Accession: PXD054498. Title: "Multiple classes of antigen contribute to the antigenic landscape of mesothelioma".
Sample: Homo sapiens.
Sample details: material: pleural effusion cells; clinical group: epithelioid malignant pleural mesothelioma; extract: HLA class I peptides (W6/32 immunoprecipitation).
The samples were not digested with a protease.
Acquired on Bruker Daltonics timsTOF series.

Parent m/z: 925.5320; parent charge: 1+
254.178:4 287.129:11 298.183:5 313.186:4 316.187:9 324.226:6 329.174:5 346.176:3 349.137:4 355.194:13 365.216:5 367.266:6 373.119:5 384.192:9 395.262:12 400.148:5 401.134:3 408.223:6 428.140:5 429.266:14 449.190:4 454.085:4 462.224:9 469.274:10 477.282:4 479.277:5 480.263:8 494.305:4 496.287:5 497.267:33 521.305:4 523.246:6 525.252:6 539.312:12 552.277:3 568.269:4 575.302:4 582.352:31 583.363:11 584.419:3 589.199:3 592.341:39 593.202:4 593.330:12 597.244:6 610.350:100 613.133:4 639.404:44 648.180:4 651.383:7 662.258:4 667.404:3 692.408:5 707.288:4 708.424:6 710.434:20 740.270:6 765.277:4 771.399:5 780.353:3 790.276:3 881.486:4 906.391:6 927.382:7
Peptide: SQAPLLPSL
Confidence: high
Modifications: none | Theoretical neutral mass: 924.5280 Da | Matched intensity: 61% | Bond coverage: 5 of 8 | Protein: Hamartin (TSC1, Q92574) | Location: 108-116 | Species: Homo sapiens | Measured neutral mass: 924.525 Da
Matched peaks: b3 = 287.129, y3 = 316.187, int(PLL) = 324.226, b4 = 384.192, int(APLL) = 395.262, y4 = 429.266, a5 = 469.274, b5 = 497.267, a6 = 582.352, a6 isotope = 583.363, b6-18 = 592.341, b6-17 = 593.330, b6 = 610.350, y6 = 639.404, y7-18 = 692.408, y7 = 710.434